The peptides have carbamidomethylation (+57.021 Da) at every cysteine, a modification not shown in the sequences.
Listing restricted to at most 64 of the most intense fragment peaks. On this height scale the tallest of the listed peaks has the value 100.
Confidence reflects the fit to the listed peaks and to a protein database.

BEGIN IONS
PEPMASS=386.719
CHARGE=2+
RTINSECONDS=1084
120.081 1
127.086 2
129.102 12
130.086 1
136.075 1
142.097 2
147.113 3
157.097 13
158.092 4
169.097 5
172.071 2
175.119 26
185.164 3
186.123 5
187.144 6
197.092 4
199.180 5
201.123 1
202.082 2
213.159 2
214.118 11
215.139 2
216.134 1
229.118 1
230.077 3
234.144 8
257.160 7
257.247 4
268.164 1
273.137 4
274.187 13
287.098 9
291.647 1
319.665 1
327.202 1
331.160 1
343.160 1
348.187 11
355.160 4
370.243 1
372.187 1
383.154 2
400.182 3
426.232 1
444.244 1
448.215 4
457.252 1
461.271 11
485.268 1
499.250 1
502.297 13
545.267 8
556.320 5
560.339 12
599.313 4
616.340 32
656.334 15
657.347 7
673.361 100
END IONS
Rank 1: VGNDIVR
P(correct): 75%
Runners-up: VGNDLVR, 20%
Mass alone cannot separate the I and L versions.
Precursor neutral mass: 771.423 Da
Marked peaks, assuming the first:
129.102	a2
157.097	b2
158.092	y1-17
172.071	internal GN
175.119	y1
185.164	internal IV-28
201.123	internal DI-28
202.082	internal ND-28
213.159	internal IV
229.118	internal DI
230.077	internal ND
257.160	y2-17
274.187	y2
287.098	internal GND
343.160	internal NDI
370.243	y3-17
400.182	internal GNDI
485.268	y4-17
499.250	b5
502.297	y4
599.313	y5-17
616.340	y5
656.334	y6-17
673.361	y6

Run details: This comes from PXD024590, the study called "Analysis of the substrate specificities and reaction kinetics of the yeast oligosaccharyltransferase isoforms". Sample source (organism): Saccharomyces cerevisiae. Conditions of this sample: strain: BY4742 derivative; material: purified oligosaccharyltransferase complex; genotype: OST3 complex only (ost6 deletion, OST3 overexpression, OST4-1D4 tag); extract: tryptic peptides, EndoH deglycosylated. The protease here was trypsin. MS2 spectra: HCD, acquired on Q Exactive.